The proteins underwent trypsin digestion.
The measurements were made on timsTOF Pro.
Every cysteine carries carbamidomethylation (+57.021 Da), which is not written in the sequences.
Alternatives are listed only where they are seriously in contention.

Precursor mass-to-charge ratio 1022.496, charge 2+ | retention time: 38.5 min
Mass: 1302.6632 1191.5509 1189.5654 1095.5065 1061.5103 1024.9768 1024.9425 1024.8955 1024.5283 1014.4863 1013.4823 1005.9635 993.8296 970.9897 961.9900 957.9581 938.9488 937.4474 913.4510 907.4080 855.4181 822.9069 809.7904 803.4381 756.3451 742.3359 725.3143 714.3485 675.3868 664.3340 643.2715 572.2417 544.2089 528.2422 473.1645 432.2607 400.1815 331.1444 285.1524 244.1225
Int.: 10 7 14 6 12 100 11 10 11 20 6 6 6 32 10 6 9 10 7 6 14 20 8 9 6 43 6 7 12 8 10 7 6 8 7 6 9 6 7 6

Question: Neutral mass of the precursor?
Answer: 2042.977 Da, from (m/z − 1.00728) × 2.

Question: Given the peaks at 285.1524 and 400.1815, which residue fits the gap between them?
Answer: Gap of 115.0291 observed, consistent with residue mass 115.0269 for aspartate (D).

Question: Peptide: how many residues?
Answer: A total of 17 residues.

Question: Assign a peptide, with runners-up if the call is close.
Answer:
#1 AVNDQDVIQEEELEEKR: very strong, 99%

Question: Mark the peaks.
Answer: b3 285.15, b4 400.18, y3 432.26, internal NDQD 473.16, b5 528.24, b6 643.27, b7-NH3 725.31, b7 742.34, y6 803.44, y13++ 822.91, b8 855.42, y15++ 937.45, parent-H2O++ 1013.48, y8 1061.51, b10-NH3 1095.51, y9 1189.57, y10 1302.66

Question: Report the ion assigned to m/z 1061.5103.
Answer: The peak at m/z 1061.5103 is the ion y8, which here means the last 8 residues (EEELEEKR), charge 1+.

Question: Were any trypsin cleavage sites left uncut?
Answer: Missed cleavage count: 1; located after K16.

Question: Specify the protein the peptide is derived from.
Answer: AP complex mu/sigma subunit domain-containing protein (IZO911_LOCUS39494, A0A815LB41, Adineta steineri), residues 210 to 226; the same sequence is also encoded elsewhere (other genes: 4).